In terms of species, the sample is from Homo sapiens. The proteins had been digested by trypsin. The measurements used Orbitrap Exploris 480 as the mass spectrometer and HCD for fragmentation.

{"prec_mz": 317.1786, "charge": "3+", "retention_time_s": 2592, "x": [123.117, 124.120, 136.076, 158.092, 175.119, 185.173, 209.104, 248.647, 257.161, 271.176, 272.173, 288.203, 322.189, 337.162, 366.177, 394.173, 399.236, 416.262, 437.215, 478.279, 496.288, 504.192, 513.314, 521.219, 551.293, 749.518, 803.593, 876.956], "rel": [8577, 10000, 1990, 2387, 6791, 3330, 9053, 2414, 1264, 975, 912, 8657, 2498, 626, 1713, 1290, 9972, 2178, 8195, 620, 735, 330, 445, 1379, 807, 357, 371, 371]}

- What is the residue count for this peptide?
  Residues: 8.

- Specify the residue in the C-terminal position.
  Arginine, R.

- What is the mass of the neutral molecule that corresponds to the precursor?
  That works out to 948.514 Da: (m/z − 1.00728) × 3.

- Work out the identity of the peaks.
  399.236 is y3-NH3, 209.104 is b2, 288.203 is y2, 437.215 is b4, 175.119 is y1, 322.189 is b3, 248.647 is y4-NH3 2+, 158.092 is y1-NH3, 416.262 is y3, 366.177 is int HLD, 257.161 is y4 2+, 271.176 is y2-NH3, 496.288 is y4-NH3, 513.314 is y4

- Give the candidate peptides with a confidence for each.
    AHLDPQLR - 99%

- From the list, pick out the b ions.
  b2, b3 and b4.

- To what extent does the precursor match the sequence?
  m/z (calc) = 317.1786; error = -0.2 ppm.